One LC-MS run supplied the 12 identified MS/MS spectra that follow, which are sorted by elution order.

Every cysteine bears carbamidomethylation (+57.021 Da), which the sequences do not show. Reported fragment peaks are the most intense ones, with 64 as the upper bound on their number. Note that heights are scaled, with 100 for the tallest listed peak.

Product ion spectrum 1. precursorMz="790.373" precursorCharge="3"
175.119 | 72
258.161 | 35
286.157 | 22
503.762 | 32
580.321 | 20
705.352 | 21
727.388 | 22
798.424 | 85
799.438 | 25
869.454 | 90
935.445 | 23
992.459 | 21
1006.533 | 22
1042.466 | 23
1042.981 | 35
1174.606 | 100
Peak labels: 175.119 (y1 +R), 580.321 (y5), 727.388 (y6 +F), 798.424 (y7 +A), 869.454 (y8 +A), 1006.533 (y9 +H), 503.762 (y9(2+)), 1174.606 (y11 +PA), 1042.466 (y18(2+)), 286.157 (b2 +VW), 258.161 (a2)
Likeliest peptide: VWTNCYHAYPAHAAFGGYKR (strong)

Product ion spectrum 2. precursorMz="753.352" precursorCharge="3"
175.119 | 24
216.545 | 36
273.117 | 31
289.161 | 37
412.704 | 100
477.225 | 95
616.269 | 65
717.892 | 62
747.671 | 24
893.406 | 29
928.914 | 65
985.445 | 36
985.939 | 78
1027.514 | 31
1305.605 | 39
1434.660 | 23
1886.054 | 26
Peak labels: 175.119 (y1 +R), 289.161 (y2 +N), 412.704 (y6(2+)), 477.225 (y7(2+) +E), 616.269 (y9(2+) +YD), 273.117 (b3 +SGQ), 1027.514 (b10), 1305.605 (b12 +YD), 1434.660 (b13 +E), 985.445 (b17(2+)), 747.671 (parent-NH3(3+)), 985.939 (b17(2+) 13C)
Likeliest peptide: SGQIAALDRDYDEYRSENR (strong)

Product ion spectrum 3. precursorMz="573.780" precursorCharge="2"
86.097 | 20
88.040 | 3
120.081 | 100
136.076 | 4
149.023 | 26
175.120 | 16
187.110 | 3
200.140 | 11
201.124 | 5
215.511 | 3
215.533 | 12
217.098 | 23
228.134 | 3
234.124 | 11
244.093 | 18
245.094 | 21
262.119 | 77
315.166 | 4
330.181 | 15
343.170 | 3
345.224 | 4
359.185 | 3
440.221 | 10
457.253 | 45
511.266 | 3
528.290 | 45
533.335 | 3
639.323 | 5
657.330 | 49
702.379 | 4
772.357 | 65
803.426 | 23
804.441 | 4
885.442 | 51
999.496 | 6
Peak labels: 175.120 (y1 +R), 457.253 (y4 +PNA), 528.290 (y5 +A), 657.330 (y6 +E), 772.357 (y7 +D), 885.442 (y8 +L), 999.496 (y9 +N), 262.119 (b2 +FN), 343.170 (y3-NH3), 440.221 (y4-NH3), 511.266 (y5-NH3), 639.323 (y6-H2O), 245.094 (b2-NH3), 234.124 (a2), 200.140 (int. NL-CO), 228.134 (int. NL), 86.097 (Imm-L/I), 88.040 (Imm-D), 120.081 (Imm-F)
Likeliest peptide: FNLDEAPNAR (very strong)

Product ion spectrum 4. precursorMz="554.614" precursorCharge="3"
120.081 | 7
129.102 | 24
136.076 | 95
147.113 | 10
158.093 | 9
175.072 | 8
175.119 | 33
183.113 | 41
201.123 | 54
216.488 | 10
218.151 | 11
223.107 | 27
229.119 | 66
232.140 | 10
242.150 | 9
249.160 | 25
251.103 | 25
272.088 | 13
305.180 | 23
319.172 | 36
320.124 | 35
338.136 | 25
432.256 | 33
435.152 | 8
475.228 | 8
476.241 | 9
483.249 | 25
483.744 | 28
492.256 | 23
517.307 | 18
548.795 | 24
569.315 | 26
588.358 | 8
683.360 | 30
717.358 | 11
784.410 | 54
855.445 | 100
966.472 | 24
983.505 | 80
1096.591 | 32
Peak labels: 175.119 (y1 +R), 232.140 (y2 +G), 319.172 (y3 +S), 432.256 (y4 +L), 569.315 (y5 +H), 683.360 (y6 +N), 784.410 (y7 +T), 855.445 (y8 +A), 983.505 (y9 +Q), 492.256 (y9(2+)), 1096.591 (y10 +L), 548.795 (y10(2+)), 717.358 (y13(2+) +SSY), 229.119 (b2 +LD), 158.093 (y1-NH3), 966.472 (y9-NH3), 483.249 (y9-H2O(2+)), 483.744 (y9-NH3(2+)), 201.123 (a2), 175.072 (int. SS), 223.107 (int. SY-CO), 242.150 (int. LQ), 251.103 (int. SY), 320.124 (int. SSY-H2O), 338.136 (int. SSY), 136.076 (Imm-Y)
Likeliest peptide: LDSSYLQATNHLSGR (very strong)

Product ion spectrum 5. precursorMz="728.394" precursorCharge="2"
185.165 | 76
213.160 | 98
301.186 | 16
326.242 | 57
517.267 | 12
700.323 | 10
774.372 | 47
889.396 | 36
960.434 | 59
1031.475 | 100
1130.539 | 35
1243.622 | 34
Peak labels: 517.267 (y5), 774.372 (y8 +GEA), 889.396 (y9 +D), 960.434 (y10 +A), 1031.475 (y11 +A), 1130.539 (y12 +V), 1243.622 (y13 +L), 213.160 (b2 +VI), 326.242 (b3 +L), 700.323 (y7-NH3), 185.165 (a2)
Likeliest peptide: VILVAADGEAAEAAR (very strong)

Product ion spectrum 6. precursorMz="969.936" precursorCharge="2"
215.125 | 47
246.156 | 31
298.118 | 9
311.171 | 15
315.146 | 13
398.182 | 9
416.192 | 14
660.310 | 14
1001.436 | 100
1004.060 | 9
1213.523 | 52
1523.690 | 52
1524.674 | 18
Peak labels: 246.156 (y2 +AR), 660.310 (y6), 1001.436 (y9 +PED), 1213.523 (y11 +PD), 1523.690 (y14 +PVN), 315.146 (b2 +QW), 416.192 (b3 +T), 298.118 (b2-NH3), 398.182 (b3-H2O), 311.171 (int. PVN)
Likeliest peptide: QWTPVNPDPEDMAPDAR (strong)

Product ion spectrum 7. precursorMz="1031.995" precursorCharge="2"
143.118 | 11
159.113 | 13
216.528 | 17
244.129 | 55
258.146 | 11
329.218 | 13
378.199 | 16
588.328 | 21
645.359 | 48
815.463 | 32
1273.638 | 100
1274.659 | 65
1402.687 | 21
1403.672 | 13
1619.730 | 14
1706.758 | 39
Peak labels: 378.199 (y4), 588.328 (y6 +PI), 645.359 (y7 +G), 815.463 (y9 +GL), 1273.638 (y13), 1402.687 (y14 +E), 1619.730 (y16 +GC), 1706.758 (y17 +S), 244.129 (b3 +SVG), 159.113 (a2), 258.146 (int. GIS)
Likeliest peptide: SVGISGCEPETMGLGPIGSSK (strong)

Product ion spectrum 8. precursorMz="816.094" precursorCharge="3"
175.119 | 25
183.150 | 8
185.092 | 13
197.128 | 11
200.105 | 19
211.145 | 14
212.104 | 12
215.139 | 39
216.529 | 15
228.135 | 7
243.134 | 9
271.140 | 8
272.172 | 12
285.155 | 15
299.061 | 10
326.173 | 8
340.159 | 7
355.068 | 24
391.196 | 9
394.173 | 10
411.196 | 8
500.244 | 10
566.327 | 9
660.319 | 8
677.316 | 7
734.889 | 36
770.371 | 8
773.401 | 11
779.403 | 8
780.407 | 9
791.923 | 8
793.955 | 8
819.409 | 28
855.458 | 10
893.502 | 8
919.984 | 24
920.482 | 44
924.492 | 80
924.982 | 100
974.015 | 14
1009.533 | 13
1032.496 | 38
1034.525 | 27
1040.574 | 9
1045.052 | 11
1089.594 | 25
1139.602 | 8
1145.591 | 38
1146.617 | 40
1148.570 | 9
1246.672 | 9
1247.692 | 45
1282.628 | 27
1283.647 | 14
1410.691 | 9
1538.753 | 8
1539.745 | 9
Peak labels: 175.119 (y1 +R), 272.172 (y2 +P), 660.319 (y5 +EQM), 773.401 (y6 +L), 1032.496 (y8 +QM), 1145.591 (y9 +I), 1282.628 (y10 +H), 1410.691 (y11 +Q), 1538.753 (y12 +Q), 819.409 (y13(2+) +V), 924.492 (y15(2+) +PI), 974.015 (y16(2+) +V), 1009.533 (y17(2+) +A), 1045.052 (y18(2+) +A), 500.244 (b6), 212.104 (b3-H2O), 340.159 (b4-H2O), 411.196 (b5-H2O), 1146.617 (b12-H2O), 271.140 (int. AQA), 566.327 (int. PIVQQ), 1539.745 (y12 13C)
Likeliest peptide: ASAQAAVPIVQQHIQMLEQMPR (very strong)

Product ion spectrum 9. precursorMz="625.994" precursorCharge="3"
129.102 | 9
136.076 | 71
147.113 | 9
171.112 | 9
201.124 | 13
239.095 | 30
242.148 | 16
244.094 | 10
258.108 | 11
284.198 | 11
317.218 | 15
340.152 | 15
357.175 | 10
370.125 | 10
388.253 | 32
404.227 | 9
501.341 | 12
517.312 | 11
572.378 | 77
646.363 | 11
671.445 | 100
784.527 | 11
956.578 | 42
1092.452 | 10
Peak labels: 147.113 (y1 +K), 317.218 (y3 +GL), 388.253 (y4 +A), 501.341 (y5 +L), 572.378 (y6 +A), 671.445 (y7 +V), 784.527 (y8 +I), 956.578 (y10 +GD), 1092.452 (b10), 129.102 (y1-H2O), 340.152 (b3-H2O), 171.112 (int. VA), 242.148 (int. IQ), 244.094 (int. AGD), 258.108 (int. QE), 284.198 (int. IVA), 357.175 (int. DIQ), 136.076 (Imm-Y)
Likeliest peptide: EDIQEAYAGDIVALAGLK (strong)

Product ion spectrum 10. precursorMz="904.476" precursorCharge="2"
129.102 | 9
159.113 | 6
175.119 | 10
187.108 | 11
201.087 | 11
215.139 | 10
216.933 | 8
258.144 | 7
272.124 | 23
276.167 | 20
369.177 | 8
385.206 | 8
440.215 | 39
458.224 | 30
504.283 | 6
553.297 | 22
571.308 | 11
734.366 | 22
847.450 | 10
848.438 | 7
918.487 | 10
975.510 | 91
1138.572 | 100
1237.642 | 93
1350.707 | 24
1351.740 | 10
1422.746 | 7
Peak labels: 175.119 (y1 +R), 276.167 (y2 +T), 734.366 (y6), 847.450 (y7 +L), 918.487 (y8 +A), 975.510 (y9 +G), 1138.572 (y10 +Y), 1237.642 (y11 +V), 187.108 (b2 +SV), 258.144 (b3 +A), 458.224 (b5 +EA), 571.308 (b6 +I), 369.177 (b4-H2O), 440.215 (b5-H2O), 553.297 (b6-H2O), 159.113 (a2), 201.087 (int. AE), 272.124 (int. AEA), 385.206 (int. AEAI)
Likeliest peptide: SVAEAIVYGALETVETR (very strong)

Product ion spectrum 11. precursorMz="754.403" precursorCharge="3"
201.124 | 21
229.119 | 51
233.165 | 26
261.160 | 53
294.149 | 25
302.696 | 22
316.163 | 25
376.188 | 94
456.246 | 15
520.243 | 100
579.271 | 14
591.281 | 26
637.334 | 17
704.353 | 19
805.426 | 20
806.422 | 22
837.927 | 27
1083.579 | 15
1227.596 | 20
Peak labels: 294.149 (y2 +M[+15.9949]K), 520.243 (y4 +PE), 591.281 (y5 +A), 1227.596 (y11), 229.119 (b2 +LD), 376.188 (b3 +F), 456.246 (y4-CH4SO), 201.124 (a2), 233.165 (int. FL-CO), 261.160 (int. FL)
Likeliest peptide: LDFLVFSVIADSHILAPEM[+15.9949]K (strong)

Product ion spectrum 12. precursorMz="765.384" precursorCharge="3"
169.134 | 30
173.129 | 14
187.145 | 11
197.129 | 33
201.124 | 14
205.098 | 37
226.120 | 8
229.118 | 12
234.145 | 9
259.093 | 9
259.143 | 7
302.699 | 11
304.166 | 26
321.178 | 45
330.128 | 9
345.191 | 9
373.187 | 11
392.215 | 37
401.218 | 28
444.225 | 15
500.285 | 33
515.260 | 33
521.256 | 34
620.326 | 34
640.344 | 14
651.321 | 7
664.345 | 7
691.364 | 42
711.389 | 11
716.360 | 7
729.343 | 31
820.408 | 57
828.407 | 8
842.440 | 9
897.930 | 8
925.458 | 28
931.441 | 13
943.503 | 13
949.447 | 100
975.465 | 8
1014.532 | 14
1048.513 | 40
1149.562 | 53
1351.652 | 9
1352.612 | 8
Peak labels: 234.145 (y2 +SK), 321.178 (y3 +S), 392.215 (y4 +A), 521.256 (y5 +E), 620.326 (y6 +V), 691.364 (y7 +A), 820.408 (y8 +E), 949.447 (y9 +E), 1048.513 (y10 +V), 1149.562 (y11 +T), 1351.652 (y13 +AM), 897.930 (y18(2+)), 716.360 (y22(3+)), 205.098 (b2 +FG), 304.166 (b3 +V), 401.218 (b4 +P), 500.285 (b5 +V), 943.503 (b10), 1014.532 (b11 +A), 931.441 (y9-H2O), 169.134 (int. VP-CO), 173.129 (int. TV-CO), 197.129 (int. VP), 201.124 (int. TV), 226.120 (int. PAG), 229.118 (int. VE), 259.093 (int. EE), 330.128 (int. EEA), 373.187 (int. PAGF), 444.225 (int. PAGFA), 515.260 (int. PAGFAA)
Likeliest peptide: FGVPVPAGFAAMTVEEAVEASSK (very strong)

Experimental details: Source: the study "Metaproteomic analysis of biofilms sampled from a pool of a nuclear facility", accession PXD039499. Sample conditions: organism: biofilm bacterial community (Sphingomonas, Caulobacter, Acidovorax); material: biofilm scraped from pool wall; setting: storage pool for radioactive materials in a nuclear facility. The peptides come from proteins digested with trypsin. Analysis was carried out on Q Exactive HF.